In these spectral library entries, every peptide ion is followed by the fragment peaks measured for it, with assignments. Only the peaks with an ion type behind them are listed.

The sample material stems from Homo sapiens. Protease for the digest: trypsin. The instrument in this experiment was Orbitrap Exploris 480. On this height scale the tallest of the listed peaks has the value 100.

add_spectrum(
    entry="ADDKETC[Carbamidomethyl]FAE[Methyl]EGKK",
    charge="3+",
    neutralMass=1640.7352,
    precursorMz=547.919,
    mz=[120.081,129.102,147.115,159.077,215.103,262.088,273.109,275.208,293.664,297.155,315.166,332.230,443.258,461.272,541.226,559.237,586.320,604.330,642.275,670.830,675.367,785.860,802.304,820.314,822.431,967.380,982.468,1083.518,1212.559],
    intensity=[100,74,20,12,5,5,3,6,4,3,6,18,8,20,6,8,9,32,7,8,46,10,7,22,25,6,6,11,8],
    annotation=["imm F","y(1)-H2O","y(1)","a(2)","int. AE[Methyl]","int. TC[Carbamidomethyl]","int. E[Methyl]E","y(2)","y(5)-H2O++","int. EGK-H2O","int. EGK","y(3)","y(4)-H2O","y(4)","b(5)-H2O","b(5)","y(5)-H2O","y(5)","b(6)-H2O","y(11)++","y(6)","y(13)++","b(7)-H2O","b(7)","y(7)","b(8)","y(8)","y(9)","y(10)"]
)
ID confidence: 90%

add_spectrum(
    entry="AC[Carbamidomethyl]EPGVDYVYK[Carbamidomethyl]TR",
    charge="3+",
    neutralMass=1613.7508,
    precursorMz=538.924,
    mz=[127.087,136.076,155.082,157.097,175.117,232.077,254.150,276.167,312.675,369.177,461.283,532.241,550.790,579.300,624.347,627.828,683.345,723.415,886.478,1001.506,1100.576,1157.595],
    intensity=[6,41,34,8,18,43,13,11,5,31,22,9,5,11,100,65,8,61,64,97,20,51],
    annotation=["int. PG-CO","imm Y","int. PG","int. GV","y(1)","b(2)","int. PGV","y(2)","y(4)++","int. PGVD","y(3)","int. PGVDY","y(8)++","y(9)++","y(4)","y(10)++","y(11)-H2O++","y(5)","y(6)","y(7)","y(8)","y(9)"]
)
ID confidence: 90%